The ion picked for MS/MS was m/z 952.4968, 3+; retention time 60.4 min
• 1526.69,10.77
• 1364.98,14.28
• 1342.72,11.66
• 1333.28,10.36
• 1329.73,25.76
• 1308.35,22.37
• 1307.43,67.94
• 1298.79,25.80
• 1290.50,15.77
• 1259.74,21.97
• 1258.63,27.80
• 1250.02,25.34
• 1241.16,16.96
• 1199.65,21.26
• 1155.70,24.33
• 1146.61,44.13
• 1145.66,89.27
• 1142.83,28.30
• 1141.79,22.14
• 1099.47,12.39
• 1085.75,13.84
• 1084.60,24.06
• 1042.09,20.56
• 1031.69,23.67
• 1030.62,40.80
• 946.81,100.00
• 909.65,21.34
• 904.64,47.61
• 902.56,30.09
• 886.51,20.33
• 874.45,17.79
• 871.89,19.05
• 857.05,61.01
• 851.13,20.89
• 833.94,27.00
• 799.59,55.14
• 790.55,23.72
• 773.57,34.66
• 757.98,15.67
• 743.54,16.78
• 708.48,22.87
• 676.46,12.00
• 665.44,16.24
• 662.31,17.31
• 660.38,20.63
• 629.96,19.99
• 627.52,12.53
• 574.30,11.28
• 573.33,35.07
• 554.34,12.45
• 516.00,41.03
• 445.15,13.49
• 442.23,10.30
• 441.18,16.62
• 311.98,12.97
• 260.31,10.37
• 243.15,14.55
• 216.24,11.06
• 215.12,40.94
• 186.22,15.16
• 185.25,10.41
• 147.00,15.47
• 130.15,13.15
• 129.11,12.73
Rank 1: EIDTLNERLAGEGQAIDGAELSKGQLK
Assignment confidence: 99%
Mods: none; Calculated monoisotopic mass: 2854.4672 Da; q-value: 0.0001; Protein: WD repeat-containing protein 37 (Wdr37, Q8CBE3); Position in protein: 82-108; Species: Mus musculus; Neutral mass: 2854.469 Da
Fragment assignments: y1-H2O = 129.11; y1-NH3 = 130.15; y1 = 147.00; a2 = 215.12; b2 = 243.15; y2 = 260.31; b4-H2O = 441.18; y4 = 445.15; y10²⁺ = 516.00; b5-H2O = 554.34; y5 = 573.33; y5 isotope = 574.30; y12²⁺ = 629.96; y6 = 660.38; y13²⁺ = 665.44; y15²⁺ = 757.98; y7 = 773.57; b15-H2O²⁺ = 790.55; b15²⁺ = 799.59; y17²⁺ = 851.13; y25³⁺ = 871.89; y18²⁺ = 886.51; y8 = 902.56; b17-H2O²⁺ = 904.64; y26³⁺ = 909.65; precursor-H2O³⁺ = 946.81; y10 = 1030.62; y10 isotope = 1031.69; b20²⁺ = 1042.09; b9 = 1084.60; y22²⁺ = 1142.83; y11 = 1145.66; y11 isotope = 1146.61; b10 = 1155.70; y24²⁺ = 1250.02; y12 = 1258.63; y12 isotope = 1259.74; b25²⁺ = 1298.79; y25²⁺ = 1307.43; y13 = 1329.73; b14 = 1526.69

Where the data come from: Source species: Mus musculus. Recorded for this sample: strain: Swiss; material: brain synaptic membrane fraction; time: postnatal day 15. Proteins were proteolysed with trypsin. Setup: Orbitrap Fusion, HCD. Low-resolution MS/MS; allow 0.5 m/z on fragment masses.